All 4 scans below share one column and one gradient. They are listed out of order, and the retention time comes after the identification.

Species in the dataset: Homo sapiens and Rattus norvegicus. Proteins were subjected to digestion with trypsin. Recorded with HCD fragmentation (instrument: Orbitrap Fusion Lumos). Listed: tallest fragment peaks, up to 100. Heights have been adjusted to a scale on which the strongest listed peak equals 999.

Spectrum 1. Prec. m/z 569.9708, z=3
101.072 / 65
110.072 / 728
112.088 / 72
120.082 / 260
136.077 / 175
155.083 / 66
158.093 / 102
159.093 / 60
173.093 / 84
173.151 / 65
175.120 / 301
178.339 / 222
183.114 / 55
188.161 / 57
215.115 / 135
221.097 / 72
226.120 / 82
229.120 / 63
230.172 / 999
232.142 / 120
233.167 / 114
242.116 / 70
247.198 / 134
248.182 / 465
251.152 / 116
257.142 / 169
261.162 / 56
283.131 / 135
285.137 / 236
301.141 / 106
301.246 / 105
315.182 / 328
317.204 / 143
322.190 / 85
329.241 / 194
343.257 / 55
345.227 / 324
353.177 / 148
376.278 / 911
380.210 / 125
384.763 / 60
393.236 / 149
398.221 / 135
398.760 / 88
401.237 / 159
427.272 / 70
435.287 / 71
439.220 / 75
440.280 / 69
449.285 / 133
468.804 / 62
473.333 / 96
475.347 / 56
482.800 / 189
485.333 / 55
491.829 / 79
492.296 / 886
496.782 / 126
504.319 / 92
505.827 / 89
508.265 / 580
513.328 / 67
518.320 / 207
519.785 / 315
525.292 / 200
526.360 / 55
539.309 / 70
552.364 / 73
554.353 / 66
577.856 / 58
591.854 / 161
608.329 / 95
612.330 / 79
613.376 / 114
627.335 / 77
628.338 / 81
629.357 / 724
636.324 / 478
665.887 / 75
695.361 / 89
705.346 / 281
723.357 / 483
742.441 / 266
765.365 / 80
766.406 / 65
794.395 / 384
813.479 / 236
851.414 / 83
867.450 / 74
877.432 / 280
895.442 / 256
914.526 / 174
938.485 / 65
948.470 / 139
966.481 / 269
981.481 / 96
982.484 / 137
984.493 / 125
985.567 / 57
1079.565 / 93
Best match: [+229.1629]-YDQSATALHFLGR
Conf.: firm
Peak annotations: y1 = 175.120, y2 = 232.142, y3 = 345.227, y4 = 492.296, y5 = 629.357, y5^2+ = 315.182, y6 = 742.441, y7 = 813.479, y8 = 914.526, y9 = 985.567, b1 = 393.236, b2 = 508.265, b3 = 636.324, b4 = 723.357, b5 = 794.395, b6 = 895.442, b7 = 966.481, b8 = 1079.565, y1-17 = 158.093, y2-17 = 215.115, y5-17 = 612.330, b4-18 = 705.346, b6-18 = 877.432, b7-18 = 948.470, a3 = 608.329, a4 = 695.361, a6 = 867.450, a7 = 938.485, int. AT-18 = 155.083, int. AT = 173.093, int. FL-28 = 233.167, int. LH = 251.152, int. HF-28 = 257.142, int. FL = 261.162, int. HF = 285.137, int. ALH = 322.190, int. LHF = 398.221, immonium Q = 101.072, immonium H = 110.072, immonium R-17 = 112.088, immonium F = 120.082, immonium Y = 136.077, whole tag = 230.172
RT (min): 69.6

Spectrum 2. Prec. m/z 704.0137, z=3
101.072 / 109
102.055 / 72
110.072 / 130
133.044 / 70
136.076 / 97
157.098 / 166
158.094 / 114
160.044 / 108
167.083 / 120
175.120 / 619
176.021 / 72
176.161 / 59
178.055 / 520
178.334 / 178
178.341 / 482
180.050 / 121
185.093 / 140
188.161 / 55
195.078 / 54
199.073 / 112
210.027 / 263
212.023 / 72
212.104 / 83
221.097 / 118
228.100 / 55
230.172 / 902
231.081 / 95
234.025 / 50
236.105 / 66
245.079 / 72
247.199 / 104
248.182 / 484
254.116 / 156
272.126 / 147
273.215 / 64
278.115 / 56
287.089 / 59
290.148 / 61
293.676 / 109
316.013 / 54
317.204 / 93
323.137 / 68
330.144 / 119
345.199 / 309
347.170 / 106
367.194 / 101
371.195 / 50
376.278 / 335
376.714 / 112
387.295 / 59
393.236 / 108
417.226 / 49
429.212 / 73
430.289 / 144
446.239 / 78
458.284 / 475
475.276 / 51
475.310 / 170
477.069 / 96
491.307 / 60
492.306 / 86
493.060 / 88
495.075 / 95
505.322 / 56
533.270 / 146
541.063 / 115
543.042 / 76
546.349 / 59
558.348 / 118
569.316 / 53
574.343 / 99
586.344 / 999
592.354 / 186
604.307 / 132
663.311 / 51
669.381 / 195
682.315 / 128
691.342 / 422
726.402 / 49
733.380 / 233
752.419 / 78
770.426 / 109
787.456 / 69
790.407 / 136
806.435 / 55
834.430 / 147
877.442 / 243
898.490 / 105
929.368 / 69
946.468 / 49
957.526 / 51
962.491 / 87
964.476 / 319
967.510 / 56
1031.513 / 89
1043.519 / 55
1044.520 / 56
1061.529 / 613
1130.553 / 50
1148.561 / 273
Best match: [+229.1629]-DIQM[+15.9949]TQSPSSVSASVGDR
Conf.: firm
Peak annotations: y1 = 175.120, y2 = 290.148, y3 = 347.170, y4 = 446.239, y5 = 533.270, y6 = 604.307, y7 = 691.342, y8 = 790.407, y9 = 877.442, y10 = 964.476, y11 = 1061.529, y12 = 1148.561, b1 = 345.199, b2 = 458.284, b3 = 586.344, b4 = 733.380, b5 = 834.430, b6 = 962.491, y1-17 = 158.094, y3-17 = 330.144, y4-17 = 429.212, y10-18 = 946.468, y11-18 = 1043.519, y12-18 = 1130.553, b3-17 = 569.316, b4-64 = 669.381, b5-64 = 770.426, b6-64 = 898.490, b7-18 = 1031.513, a1 = 317.204, a2 = 430.289, a3 = 558.348, a5 = 806.435, int. VG = 157.098, int. SP-18 = 167.083, int. SP = 185.093, int. SPS-18 = 254.116, int. SPS = 272.126, int. PSSV = 371.195, immonium Q = 101.072, whole tag = 230.172, y11-18 isotope = 1044.520
RT (min): 43.4

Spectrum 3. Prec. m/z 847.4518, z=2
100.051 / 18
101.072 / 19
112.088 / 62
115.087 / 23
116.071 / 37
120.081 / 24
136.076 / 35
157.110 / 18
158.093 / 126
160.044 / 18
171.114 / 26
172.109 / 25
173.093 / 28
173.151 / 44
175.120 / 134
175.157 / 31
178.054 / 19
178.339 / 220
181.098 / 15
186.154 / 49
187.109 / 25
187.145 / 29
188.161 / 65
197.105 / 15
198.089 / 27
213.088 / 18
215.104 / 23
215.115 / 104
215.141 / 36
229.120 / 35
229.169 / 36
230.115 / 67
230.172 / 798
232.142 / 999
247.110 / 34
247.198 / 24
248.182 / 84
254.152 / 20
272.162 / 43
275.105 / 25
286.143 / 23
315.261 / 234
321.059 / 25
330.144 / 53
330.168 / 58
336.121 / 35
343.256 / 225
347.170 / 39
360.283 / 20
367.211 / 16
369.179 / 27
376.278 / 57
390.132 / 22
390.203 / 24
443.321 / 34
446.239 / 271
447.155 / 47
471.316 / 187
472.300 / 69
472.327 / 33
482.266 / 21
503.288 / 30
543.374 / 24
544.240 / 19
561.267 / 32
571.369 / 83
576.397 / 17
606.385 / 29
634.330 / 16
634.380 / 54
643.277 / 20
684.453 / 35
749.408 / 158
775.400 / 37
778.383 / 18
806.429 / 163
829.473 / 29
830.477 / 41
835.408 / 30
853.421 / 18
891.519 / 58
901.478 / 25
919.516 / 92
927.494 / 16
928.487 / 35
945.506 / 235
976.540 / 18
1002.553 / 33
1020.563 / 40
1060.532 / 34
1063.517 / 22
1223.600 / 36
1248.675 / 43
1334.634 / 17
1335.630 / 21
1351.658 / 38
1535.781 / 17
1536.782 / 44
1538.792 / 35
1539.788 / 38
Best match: [+229.1629]-IQYN[+0.9840]GLTLDVDGR
Conf.: firm
Peak annotations: y1 = 175.120, y2 = 232.142, y3 = 347.170, y4 = 446.239, y5 = 561.267, y7 = 775.400, y9 = 945.506, y10 = 1060.532, y11 = 1223.600, y12 = 1351.658, b1 = 343.256, b2 = 471.316, b3 = 634.380, b4 = 749.408, b5 = 806.429, b6 = 919.516, b7 = 1020.563, b9 = 1248.675, y1-18 = 157.110, y1-17 = 158.093, y2-17 = 215.115, y3-17 = 330.144, y5-17 = 544.240, y9-18 = 927.494, y9-17 = 928.487, y12-17 = 1334.634, b7-18 = 1002.553, a1 = 315.261, a2 = 443.321, a3 = 606.385, a6 = 891.519, int. GL = 171.114, int. DV-28 = 187.109, int. LT-28 = 187.145, int. DV = 215.104, int. LT = 215.141, int. LD = 229.120, int. GLT-18 = 254.152, int. GLT = 272.162, int. N[+0.9840]GL = 286.143, int. TLD = 330.168, int. YN[+0.9840]G = 336.121, immonium Q = 101.072, immonium R-17 = 112.088, immonium Y = 136.076, whole tag = 230.172, y12-17 isotope = 1335.630
RT (min): 80.9

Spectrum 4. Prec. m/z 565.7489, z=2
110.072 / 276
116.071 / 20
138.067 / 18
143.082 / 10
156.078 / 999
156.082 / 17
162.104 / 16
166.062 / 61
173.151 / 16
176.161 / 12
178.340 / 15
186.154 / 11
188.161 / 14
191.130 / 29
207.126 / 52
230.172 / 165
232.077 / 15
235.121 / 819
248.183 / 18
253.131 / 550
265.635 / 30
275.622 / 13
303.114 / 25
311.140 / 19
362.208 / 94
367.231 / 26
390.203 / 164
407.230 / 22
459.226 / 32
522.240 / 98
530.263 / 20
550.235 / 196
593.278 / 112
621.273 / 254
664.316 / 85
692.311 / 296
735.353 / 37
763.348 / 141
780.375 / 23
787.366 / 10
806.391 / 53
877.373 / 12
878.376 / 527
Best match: [+229.1629]-C[+57.0215]C[+57.0215]AAADPH
Conf.: firm
Peak annotations: y1 = 156.078, y2 = 253.131, b1 = 390.203, b2 = 550.235, b3 = 621.273, b4 = 692.311, b5 = 763.348, b6 = 878.376, y1-18 = 138.067, y2-18 = 235.121, a1 = 362.208, a2 = 522.240, a3 = 593.278, a4 = 664.316, a5 = 735.353, int. AA = 143.082, int. C[+57.0215]A = 232.077, int. C[+57.0215]AA = 303.114, immonium H = 110.072, whole tag = 230.172
RT (min): 18.7